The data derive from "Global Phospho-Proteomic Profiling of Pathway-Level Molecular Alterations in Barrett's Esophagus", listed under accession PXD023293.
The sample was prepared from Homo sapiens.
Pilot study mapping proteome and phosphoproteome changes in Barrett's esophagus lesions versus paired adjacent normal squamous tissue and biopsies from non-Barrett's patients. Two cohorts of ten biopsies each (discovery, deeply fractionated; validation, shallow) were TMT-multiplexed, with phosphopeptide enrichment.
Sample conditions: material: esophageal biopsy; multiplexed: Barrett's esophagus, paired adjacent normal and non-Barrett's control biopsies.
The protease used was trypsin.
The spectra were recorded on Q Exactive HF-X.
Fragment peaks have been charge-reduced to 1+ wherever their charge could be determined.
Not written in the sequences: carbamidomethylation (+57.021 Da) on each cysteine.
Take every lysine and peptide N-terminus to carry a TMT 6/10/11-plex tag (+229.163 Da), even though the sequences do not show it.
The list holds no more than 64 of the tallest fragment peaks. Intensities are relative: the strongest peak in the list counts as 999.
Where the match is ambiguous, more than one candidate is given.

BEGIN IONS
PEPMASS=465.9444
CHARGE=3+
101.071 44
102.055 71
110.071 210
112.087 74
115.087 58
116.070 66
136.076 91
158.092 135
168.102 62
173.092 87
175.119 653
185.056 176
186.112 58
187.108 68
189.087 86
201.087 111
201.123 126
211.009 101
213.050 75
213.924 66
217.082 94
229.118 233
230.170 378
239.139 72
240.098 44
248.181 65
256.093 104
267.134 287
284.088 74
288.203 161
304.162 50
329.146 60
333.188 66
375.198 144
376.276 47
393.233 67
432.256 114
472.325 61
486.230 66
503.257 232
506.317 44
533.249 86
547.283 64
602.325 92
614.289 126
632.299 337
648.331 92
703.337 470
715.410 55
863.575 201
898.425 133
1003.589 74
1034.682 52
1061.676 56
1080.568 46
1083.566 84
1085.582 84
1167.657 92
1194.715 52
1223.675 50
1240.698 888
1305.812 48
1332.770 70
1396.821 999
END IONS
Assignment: YIKPTCR 0.95
Modified residues: only the fixed ones | Elemental formula: C57[13C]8H108N14[15N]2O15S | Monoisotopic mass: 1394.8110 Da | Mass error: +0.3 ppm | Matched intensity: 20% | Cleavages seen: 5 of 6 | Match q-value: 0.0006 | Taxon: Homo sapiens | Precursor neutral mass: 1394.811 Da | Residues whose order the peaks leave open: P4-T5
Peak labels: 112.087 = immonium R-NH3; 136.076 = immonium Y; 158.092 = y1-NH3; 175.119 = y1; 230.170 = whole tag; 393.233 = b1; 506.317 = b2; 533.249 = y4; 863.575 = b3; 1003.589 = y6; 1061.676 = b5